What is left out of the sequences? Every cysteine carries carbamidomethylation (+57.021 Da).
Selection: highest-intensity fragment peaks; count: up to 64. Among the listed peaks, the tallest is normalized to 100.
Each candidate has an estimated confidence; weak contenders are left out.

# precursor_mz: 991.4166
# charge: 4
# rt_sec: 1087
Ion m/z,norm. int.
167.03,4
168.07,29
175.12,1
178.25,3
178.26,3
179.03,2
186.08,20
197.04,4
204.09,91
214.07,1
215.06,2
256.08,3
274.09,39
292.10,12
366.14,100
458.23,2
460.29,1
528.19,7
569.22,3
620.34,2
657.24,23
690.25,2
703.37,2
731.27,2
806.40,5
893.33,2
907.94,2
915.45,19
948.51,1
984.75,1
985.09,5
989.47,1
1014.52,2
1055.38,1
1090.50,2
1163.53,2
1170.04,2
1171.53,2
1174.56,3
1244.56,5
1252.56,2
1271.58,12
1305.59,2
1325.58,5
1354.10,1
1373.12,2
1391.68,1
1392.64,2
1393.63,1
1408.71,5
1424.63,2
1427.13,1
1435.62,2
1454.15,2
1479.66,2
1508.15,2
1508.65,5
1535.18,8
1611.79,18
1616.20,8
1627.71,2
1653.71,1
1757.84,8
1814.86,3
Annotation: {"ox HexNAc-2H2O": 168.07, "y_1": 175.12, "ox HexNAc-H2O": 186.08, "ox HexNAc": 204.09, "ox HexHexNAc": 366.14, "y_8^2": 458.23, "y_4": 460.29, "ox Hex2HexNAc": 528.19, "y_6": 703.37, "y_8": 915.45, "y_9": 1014.52, "Y0^2": 1170.04, "y_10": 1174.56, "Y1^2": 1271.58, "y_11": 1305.59, "Y2^2": 1373.12, "b_13": 1424.63, "Y3^2": 1454.15, "y_13": 1479.66, "Y4^2": 1535.18, "Y5^2": 1616.20}
Best candidate: GLTFQQNASSMCVPDQDTAIR, glycosylated (about 1623 Da of glycan, composition uncertain), taking the precursor as the M+1 isotope peak
P(correct): 90%

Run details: The sample under study is from Homo sapiens. Digestion: trypsin. Instrument: Orbitrap Fusion Lumos; fragmentation: HCD.